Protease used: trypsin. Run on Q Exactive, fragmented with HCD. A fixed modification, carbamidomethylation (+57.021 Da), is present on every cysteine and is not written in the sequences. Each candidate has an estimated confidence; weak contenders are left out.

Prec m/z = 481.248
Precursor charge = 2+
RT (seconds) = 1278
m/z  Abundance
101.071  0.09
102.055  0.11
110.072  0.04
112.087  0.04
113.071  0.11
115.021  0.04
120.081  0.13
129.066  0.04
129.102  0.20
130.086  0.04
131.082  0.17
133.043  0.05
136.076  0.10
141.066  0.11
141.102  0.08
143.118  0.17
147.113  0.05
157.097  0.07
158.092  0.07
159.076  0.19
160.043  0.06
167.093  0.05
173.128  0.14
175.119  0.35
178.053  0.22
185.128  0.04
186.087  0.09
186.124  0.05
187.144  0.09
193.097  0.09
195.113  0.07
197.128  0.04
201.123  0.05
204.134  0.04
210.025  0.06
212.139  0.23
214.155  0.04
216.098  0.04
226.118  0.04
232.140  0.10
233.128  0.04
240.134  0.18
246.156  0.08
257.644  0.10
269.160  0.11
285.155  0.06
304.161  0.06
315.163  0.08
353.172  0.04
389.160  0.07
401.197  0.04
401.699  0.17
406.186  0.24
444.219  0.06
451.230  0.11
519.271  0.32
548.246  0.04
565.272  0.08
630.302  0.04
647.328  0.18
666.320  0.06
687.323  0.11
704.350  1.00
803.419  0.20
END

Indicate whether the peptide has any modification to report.
The answer is no.

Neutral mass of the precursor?
960.481 Da, the result of (m/z minus 1.00728) times 2.

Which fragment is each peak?
101.071  imm Q
112.087  imm R-17
129.102  VG-28 internal
131.082  a2
133.043  imm C(cam)
141.066  b2-18
157.097  VG internal
158.092  y1-17
159.076  b2
173.128  TV-28 internal
175.119  y1
186.087  GQ internal
201.123  TV internal
240.134  b3-18
246.156  y2
285.155  VGQ internal
315.163  b4
389.160  y3-17
406.186  y3
444.219  y8-17^2
519.271  y4
630.302  y5-17
647.328  y5
687.323  y6-17
704.350  y6
803.419  y7

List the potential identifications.
GTVGQICAR
Assignment confidence: 0.99

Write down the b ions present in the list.
b2 and b4.

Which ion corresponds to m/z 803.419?
m/z 803.419 is y7: the last 7 residues (VGQICAR), charge 1+.